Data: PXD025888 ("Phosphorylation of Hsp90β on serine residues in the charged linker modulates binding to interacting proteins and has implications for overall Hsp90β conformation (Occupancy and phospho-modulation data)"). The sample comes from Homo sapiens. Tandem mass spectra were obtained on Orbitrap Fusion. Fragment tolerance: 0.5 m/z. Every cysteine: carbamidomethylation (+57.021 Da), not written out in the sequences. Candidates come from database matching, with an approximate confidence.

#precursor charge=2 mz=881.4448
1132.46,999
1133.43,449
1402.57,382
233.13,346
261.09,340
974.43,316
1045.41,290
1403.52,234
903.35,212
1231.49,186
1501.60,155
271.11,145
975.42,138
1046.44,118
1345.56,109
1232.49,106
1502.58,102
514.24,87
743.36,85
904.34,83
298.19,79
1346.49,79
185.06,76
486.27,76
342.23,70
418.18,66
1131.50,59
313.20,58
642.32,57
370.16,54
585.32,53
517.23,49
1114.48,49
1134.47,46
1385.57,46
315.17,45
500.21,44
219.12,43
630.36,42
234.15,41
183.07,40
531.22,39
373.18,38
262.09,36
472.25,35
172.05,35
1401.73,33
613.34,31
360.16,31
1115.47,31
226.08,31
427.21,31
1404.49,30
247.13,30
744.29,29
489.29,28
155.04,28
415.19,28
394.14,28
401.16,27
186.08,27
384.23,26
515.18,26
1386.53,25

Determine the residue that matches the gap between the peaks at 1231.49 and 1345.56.
Gap 114.07: asparagine (N), residue mass 114.04.

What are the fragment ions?
y1 (185.06), y2 (298.19), y3 (427.21), y5 (642.32), y6 (743.36), y7 (903.35), y8 (974.43), y9 (1045.41), y10 (1132.46), y11 (1231.49), y12 (1345.56), y13 (1402.57), y14 (1501.60), b2 (261.09), b3 (360.16), b5 (531.22), b6 (630.36), y10-H2O (1114.48), y13-NH3 (1385.57), b3-H2O (342.23), b5-NH3 (514.24), b6-NH3 (613.34), a2 (233.13), b5-NH3 isotope (515.18), y6 isotope (744.29), y7 isotope (904.34), y8 isotope (975.42), y9 isotope (1046.44), y10 isotope (1133.43), y11 isotope (1232.49), y12 isotope (1346.49), y13-NH3 isotope (1386.53), y13 isotope (1403.52), y14 isotope (1502.58)

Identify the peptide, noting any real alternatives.
1) IFVGNVSAACTSQELR[Label:13C(6)15N(4)]	0.99

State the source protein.
RNA-binding protein 14 (RBM14, Q96PK6), residues 81 to 96.